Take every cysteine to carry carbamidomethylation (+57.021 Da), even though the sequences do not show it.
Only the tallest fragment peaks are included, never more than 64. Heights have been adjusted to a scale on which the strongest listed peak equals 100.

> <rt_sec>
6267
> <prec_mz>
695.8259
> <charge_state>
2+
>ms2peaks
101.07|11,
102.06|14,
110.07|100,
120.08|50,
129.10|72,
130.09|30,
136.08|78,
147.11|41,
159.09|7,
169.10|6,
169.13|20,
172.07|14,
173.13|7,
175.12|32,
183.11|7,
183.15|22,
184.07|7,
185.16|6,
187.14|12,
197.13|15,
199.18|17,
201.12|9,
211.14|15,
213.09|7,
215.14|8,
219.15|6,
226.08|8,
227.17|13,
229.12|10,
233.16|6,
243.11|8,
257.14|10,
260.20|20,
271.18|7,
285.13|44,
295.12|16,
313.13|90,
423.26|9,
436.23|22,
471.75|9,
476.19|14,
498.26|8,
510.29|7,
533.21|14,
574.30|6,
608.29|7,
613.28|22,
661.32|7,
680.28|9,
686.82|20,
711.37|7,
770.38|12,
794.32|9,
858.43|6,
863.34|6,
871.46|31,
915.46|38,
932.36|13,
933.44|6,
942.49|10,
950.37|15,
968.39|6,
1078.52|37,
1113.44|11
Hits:
#1 [Formyl]-FHYGFNSSYLK (85%)
Matched intensity: 63% | Measured neutral mass: 1389.637 Da | Order not fixed by the main ion series: none
Ion assignments:
* 110.07 = Imm-H
* 313.13 = b(2)
* 136.08 = Imm-Y
* 129.10 = y(1)-H2O
* 120.08 = Imm-F
* 285.13 = a(2)
* 147.11 = y(1)
* 915.46 = y(8)
* 1078.52 = y(9)
* 130.09 = y(1)-NH3
* 260.20 = y(2)
* 686.82 = p-H2O(2+)
* 295.12 = b(2)-H2O
* 950.37 = b(8)-H2O
* 476.19 = b(3)
* 533.21 = b(4)
* 1113.44 = b(9)-H2O
* 680.28 = b(5)
* 423.26 = y(3)
* 794.32 = b(6)
* 711.37 = y(6)
* 510.29 = y(4)
* 608.29 = y(10)(2+)
* 968.39 = b(8)
* 858.43 = y(7)
* 863.34 = b(7)-H2O

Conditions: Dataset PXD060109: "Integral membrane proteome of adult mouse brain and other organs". organism=Mus musculus. Sample details: genotype: wild type; material: lung; extract: integral membrane fraction (carbonate-extracted); time: adult. Digestion protease: trypsin.